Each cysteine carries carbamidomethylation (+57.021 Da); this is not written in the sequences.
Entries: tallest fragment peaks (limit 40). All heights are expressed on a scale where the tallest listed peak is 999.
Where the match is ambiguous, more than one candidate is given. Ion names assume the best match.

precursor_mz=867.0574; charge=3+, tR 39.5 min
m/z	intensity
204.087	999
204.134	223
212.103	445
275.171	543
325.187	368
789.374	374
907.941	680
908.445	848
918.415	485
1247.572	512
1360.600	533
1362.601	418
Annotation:
- 204.134: y(2)
- 212.103: internal PN
- 275.171: y(3)
- 325.187: internal NIP
- 789.374: y(8)
- 907.941: y(17)++
- 908.445: y(17)++ 13C
- 918.415: y(9)
- 1247.572: y(12)
- 1362.601: y(13)
Match: FGS(ph)ADNIPNLKDSLEEGQVDDAGK
Probability: 0.90
Molecular formula: C106H168N29O45P; Precursor mass error: +0.7 ppm; Protein match: Transmembrane and coiled-coil domains protein 1 (TMCC1, O94876); Location: 380-403; Observed mass: 2598.150 Da

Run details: Species of origin: Homo sapiens. The sample: strain: U2OS; material: cells; genotype: stable HA-RelA expression; treatment: etoposide; dose: 50 µM; time: 60 min; medium: DMEM with 10% FBS; extract: anti-HA RelA immunoprecipitation, TiO2 phosphopeptide enrichment. The protein sample was treated with trypsin for digestion. Acquisition: HCD on Q Exactive HF.